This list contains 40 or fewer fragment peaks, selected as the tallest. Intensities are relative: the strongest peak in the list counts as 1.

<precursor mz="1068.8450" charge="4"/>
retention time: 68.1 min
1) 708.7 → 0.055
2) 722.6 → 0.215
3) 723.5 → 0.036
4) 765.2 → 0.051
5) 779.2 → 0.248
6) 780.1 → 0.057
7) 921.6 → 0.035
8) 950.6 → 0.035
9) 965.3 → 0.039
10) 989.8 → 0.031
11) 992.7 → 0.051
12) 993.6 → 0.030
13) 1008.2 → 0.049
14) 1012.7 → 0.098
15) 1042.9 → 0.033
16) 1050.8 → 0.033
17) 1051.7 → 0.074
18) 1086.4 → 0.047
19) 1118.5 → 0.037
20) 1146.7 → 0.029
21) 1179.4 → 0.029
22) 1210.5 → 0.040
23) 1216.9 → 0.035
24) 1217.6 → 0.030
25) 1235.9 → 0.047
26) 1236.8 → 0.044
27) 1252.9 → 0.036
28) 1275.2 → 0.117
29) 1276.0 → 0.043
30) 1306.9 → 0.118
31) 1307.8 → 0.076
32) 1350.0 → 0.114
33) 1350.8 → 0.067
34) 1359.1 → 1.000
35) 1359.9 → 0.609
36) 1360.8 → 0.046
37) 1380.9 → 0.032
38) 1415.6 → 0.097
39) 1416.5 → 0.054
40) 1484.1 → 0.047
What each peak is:
b13^2+ 722.6
b14^2+ 779.2
y9 921.6
b8 950.6
y10 992.7
y10 M+1 993.6
b9 1051.7
y21^2+ 1086.4
b10-H2O 1146.7
y23^2+ 1210.5
y12 1252.9
y24^2+ or y36^3+ 1275.2
b12 1306.9
b12 M+1 1307.8
y26^2+ 1359.1
y13 1380.9
y27^2+ 1415.6
y28^2+ 1484.1
Matches: {"LLSHC[+71.0371]LLVTLAAHLPAEFTPAVHASLDKFLASVSTVLTSK": 0.35}

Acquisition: The material is from Homo sapiens. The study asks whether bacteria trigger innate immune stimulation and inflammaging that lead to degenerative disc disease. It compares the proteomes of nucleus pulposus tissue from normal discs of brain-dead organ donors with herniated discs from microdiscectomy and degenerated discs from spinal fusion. The sample: clinical group: degenerated disc. The proteins were cleaved with trypsin. Mass spectrometer: LTQ Orbitrap Velos. Fragmentation method: CID. MS2 resolution: low (0.5 m/z tolerance).